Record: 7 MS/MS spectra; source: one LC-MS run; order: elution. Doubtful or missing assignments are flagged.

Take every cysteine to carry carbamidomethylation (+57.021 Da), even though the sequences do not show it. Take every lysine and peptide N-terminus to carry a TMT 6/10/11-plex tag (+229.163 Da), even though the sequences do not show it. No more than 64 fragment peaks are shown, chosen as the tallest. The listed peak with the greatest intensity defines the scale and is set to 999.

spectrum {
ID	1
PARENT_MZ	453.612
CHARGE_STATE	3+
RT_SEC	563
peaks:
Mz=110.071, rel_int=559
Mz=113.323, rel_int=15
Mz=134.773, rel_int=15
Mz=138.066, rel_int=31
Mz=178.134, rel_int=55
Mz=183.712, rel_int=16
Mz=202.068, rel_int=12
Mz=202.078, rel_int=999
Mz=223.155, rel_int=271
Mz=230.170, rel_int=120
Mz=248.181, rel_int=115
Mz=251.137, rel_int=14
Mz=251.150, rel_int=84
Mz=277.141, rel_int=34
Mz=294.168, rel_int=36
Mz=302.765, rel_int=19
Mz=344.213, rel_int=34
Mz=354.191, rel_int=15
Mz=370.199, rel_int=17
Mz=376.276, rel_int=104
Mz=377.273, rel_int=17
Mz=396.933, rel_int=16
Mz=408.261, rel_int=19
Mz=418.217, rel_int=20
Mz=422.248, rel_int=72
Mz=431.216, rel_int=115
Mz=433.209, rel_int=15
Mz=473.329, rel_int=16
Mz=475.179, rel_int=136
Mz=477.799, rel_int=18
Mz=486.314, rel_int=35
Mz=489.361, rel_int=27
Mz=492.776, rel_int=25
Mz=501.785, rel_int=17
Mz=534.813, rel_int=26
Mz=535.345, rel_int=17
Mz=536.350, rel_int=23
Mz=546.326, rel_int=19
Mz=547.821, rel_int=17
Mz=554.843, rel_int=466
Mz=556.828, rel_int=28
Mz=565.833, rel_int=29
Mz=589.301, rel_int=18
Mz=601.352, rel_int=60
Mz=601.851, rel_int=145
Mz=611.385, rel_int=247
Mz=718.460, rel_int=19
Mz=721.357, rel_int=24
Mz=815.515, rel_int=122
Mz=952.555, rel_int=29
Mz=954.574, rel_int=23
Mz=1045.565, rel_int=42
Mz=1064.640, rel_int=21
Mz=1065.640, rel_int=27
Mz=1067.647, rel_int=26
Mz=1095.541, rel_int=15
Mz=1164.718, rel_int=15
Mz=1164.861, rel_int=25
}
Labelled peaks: no assignments
Peptide candidates: none found

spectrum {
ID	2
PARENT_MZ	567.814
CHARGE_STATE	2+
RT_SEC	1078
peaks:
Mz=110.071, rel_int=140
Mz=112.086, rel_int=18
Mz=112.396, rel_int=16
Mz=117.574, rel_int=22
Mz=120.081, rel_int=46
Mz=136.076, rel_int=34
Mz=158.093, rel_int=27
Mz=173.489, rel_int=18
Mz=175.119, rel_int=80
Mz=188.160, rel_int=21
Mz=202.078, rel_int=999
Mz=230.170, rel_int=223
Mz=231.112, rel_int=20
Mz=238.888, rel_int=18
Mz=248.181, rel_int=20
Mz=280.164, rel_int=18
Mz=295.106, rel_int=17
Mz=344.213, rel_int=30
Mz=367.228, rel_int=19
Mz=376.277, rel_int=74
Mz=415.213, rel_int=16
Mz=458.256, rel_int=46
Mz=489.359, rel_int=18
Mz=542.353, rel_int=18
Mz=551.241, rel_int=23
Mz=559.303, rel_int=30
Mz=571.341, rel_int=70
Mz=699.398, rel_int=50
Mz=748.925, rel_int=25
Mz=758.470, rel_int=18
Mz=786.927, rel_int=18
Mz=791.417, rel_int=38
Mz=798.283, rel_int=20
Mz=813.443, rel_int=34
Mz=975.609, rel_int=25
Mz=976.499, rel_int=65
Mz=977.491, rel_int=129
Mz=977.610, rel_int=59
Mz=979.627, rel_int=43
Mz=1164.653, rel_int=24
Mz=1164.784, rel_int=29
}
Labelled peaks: no assignments
Peptide candidates: no peptide assigned

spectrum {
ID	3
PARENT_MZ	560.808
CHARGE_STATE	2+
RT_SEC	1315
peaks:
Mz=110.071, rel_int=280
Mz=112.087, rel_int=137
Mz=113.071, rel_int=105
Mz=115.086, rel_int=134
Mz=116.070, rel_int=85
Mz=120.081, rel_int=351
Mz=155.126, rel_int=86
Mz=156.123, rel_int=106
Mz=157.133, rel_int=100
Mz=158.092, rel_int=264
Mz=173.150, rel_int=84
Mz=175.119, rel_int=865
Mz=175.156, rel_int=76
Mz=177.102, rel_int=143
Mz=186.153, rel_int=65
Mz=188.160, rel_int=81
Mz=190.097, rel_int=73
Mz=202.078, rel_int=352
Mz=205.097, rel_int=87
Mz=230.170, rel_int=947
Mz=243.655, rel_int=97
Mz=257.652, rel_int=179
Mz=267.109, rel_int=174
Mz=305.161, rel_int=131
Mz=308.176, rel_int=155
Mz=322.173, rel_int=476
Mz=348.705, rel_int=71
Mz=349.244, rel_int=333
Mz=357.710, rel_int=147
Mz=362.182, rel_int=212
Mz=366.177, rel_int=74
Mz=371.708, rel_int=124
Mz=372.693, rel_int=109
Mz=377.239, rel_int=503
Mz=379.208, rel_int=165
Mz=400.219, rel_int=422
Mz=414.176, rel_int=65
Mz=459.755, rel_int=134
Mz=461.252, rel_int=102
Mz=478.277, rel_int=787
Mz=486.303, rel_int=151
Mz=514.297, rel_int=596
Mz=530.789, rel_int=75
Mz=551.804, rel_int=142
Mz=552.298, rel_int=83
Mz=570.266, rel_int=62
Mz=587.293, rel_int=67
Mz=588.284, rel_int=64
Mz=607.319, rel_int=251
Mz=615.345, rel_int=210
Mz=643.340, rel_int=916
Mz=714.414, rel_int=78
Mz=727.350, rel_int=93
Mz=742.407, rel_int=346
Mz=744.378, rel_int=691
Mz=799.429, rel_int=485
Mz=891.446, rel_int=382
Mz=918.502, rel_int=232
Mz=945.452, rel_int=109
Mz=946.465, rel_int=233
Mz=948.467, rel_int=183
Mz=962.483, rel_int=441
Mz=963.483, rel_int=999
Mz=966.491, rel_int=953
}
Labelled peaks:
175.119  y1
379.208  y3
478.277  y4
607.319  y5
744.378  y6
372.693  y6^2
377.239  b1
514.297  b2
643.340  b3
742.407  b4
371.708  b4^2
799.429  b5
400.219  b5^2
158.092  y1-17
305.161  y2-17
362.182  y3-17
461.252  y4-17
727.350  y6-17
349.244  a1
486.303  a2
615.345  a3
714.414  a4
551.804  parent-18^2
552.298  parent-17^2
177.102  int GF-28
205.097  int GF
267.109  int HE
366.177  int HEV
110.071  immonium H
112.087  immonium R-17
120.081  immonium F
230.170  intact tag
Peptide candidates:
* FHEVGFR (high)

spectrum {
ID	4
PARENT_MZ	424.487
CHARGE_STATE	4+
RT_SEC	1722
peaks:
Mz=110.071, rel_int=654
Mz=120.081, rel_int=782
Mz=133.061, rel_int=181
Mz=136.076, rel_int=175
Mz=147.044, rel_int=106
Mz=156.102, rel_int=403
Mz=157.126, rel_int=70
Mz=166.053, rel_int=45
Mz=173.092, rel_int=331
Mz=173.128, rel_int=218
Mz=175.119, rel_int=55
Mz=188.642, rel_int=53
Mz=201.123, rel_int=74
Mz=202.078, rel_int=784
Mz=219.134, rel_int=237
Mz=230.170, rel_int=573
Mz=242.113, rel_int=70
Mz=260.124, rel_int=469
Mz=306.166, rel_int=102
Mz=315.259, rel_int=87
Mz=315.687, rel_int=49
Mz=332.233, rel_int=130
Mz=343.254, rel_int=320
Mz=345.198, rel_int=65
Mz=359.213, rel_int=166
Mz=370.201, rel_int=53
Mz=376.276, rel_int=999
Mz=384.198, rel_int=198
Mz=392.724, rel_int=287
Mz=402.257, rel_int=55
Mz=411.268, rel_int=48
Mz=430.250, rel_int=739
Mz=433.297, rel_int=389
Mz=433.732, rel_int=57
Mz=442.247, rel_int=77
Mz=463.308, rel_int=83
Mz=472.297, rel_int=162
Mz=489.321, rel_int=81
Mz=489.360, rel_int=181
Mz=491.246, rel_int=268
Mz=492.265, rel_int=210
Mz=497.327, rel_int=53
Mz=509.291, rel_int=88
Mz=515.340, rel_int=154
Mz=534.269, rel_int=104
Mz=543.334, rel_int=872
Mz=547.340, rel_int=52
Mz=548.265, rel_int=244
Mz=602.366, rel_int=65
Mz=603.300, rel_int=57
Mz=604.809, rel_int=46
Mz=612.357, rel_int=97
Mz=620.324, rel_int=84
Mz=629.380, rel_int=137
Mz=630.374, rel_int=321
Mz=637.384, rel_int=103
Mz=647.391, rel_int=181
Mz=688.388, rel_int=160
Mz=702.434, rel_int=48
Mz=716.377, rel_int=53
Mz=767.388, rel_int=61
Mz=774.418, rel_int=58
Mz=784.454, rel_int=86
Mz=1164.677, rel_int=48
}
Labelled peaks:
376.276  y1
188.642  y1^2
433.297  y2
637.384  y4
784.454  y5
343.254  b1
472.297  b2
774.418  b5
315.259  a1
110.071  immonium H
120.081  immonium F
230.170  intact tag
Peptide candidates:
* LEQSSHFGFGK (high)

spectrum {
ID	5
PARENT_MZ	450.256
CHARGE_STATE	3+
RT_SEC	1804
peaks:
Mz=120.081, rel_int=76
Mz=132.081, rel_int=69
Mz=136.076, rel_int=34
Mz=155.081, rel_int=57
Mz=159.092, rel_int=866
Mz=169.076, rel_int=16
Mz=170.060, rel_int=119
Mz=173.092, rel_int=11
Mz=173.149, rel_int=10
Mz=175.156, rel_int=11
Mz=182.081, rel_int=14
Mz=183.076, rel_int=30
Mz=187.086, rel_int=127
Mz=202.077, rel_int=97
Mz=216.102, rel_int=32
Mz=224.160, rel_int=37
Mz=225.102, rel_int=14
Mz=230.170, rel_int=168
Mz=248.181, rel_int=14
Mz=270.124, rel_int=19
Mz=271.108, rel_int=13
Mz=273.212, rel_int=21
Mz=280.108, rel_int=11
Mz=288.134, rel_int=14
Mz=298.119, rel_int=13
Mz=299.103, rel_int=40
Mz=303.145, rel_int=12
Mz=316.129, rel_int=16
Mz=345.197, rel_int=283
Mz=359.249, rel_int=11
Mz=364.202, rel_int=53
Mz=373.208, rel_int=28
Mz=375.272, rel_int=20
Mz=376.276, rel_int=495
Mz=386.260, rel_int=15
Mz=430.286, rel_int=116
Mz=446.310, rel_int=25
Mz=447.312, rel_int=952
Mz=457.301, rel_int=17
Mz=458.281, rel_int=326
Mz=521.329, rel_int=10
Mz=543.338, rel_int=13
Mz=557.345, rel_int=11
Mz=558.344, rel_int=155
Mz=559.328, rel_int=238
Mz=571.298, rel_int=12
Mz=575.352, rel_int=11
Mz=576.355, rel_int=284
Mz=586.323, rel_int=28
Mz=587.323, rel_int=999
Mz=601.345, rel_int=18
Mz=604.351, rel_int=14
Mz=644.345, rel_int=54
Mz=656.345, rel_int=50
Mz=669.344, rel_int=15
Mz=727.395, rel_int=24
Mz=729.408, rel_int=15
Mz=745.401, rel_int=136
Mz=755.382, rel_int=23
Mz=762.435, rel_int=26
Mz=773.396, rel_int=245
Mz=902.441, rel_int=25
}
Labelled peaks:
376.276  y1
447.312  y2
224.160  y2^2
576.355  y3
762.435  y4
345.197  b1
458.281  b2
587.323  b3
773.396  b4
902.441  b5
359.249  y1-17
558.344  y3-18
745.401  y4-17
373.208  y4-17^2
430.286  a2
559.328  a3
288.134  int EW-28
298.119  int EW-18
316.129  int EW
159.092  immonium W
230.170  intact tag
Peptide candidates:
* DLEWEAK (high)

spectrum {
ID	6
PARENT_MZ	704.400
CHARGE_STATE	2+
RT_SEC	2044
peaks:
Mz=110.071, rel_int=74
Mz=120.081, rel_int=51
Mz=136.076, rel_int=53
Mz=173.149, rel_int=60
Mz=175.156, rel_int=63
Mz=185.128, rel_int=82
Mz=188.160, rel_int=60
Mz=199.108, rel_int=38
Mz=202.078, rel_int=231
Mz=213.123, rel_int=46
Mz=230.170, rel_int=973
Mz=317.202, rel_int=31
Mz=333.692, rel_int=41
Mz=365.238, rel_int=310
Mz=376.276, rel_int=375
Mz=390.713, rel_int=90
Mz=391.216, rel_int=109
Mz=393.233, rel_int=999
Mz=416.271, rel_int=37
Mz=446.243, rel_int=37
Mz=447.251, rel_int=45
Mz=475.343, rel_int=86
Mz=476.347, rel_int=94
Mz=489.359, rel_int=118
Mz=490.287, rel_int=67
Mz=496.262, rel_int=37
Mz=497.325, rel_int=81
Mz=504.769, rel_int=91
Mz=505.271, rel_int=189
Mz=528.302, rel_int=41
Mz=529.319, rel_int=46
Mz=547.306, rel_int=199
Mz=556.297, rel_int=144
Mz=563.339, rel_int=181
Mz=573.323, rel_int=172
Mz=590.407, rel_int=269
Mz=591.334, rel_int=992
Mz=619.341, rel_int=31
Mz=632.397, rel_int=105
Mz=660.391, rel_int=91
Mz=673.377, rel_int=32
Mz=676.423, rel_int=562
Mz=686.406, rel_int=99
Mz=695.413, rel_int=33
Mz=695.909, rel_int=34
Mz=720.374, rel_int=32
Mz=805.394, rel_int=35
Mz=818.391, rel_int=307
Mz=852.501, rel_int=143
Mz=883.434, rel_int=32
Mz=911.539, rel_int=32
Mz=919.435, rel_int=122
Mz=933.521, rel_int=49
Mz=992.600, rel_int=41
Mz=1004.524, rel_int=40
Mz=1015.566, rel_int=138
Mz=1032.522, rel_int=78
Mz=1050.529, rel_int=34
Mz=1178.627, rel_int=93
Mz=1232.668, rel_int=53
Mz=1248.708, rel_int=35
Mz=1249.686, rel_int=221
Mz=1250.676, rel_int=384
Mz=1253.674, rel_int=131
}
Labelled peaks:
376.276  y1
489.359  y2
590.407  y3
852.501  y5
1015.566  y6
393.233  b1
556.297  b2
818.391  b4
919.435  b5
1032.522  b6
365.238  a1
528.302  a2
1004.524  a6
120.081  immonium F
136.076  immonium Y
230.170  intact tag
Peptide candidates:
* YYFDTIK (low)

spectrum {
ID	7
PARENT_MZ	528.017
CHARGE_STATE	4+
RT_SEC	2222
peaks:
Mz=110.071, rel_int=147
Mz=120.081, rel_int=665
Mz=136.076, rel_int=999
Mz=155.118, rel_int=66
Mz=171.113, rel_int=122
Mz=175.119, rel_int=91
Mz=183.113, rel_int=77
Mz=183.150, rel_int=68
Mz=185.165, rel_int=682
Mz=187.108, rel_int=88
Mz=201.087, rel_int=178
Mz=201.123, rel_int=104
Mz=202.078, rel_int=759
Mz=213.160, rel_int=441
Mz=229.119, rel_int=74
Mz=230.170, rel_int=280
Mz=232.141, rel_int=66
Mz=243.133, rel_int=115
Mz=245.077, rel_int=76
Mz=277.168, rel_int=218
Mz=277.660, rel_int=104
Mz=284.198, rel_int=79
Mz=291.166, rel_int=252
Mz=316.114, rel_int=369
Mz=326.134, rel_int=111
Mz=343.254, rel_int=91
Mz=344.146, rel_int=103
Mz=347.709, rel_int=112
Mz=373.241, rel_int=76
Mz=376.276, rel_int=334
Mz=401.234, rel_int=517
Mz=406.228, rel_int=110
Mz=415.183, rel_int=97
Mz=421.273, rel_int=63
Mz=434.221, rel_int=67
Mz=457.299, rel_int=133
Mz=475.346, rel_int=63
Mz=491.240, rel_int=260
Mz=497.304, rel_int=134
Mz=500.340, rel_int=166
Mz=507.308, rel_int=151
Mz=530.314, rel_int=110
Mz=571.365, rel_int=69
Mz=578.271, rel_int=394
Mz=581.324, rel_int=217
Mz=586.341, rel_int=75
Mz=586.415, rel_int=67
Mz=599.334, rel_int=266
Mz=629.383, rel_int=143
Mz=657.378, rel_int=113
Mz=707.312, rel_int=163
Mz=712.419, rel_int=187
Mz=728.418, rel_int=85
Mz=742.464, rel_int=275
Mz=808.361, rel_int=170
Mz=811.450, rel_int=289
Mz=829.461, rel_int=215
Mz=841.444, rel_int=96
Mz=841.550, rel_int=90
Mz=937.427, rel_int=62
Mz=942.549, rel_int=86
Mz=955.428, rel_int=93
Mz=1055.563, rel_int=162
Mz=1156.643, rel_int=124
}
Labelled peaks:
175.119  y1
232.141  y2
434.221  y4
491.240  y5
578.271  y6
707.312  y7
808.361  y8
955.428  y9
401.234  b2
599.334  b4
712.419  b5
1055.563  b8
937.427  y9-18
581.324  b4-18
373.241  a2
326.134  int EVD-18
344.146  int EVD
120.081  immonium F
230.170  intact tag
Peptide candidates:
* GNPTIEVDVFTESGAMGR (very high)

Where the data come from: The sample was taken from Chryseobacterium sp. P567. The proteins had been digested by trypsin. Precursors were fragmented using HCD; instrument: Orbitrap Exploris 480.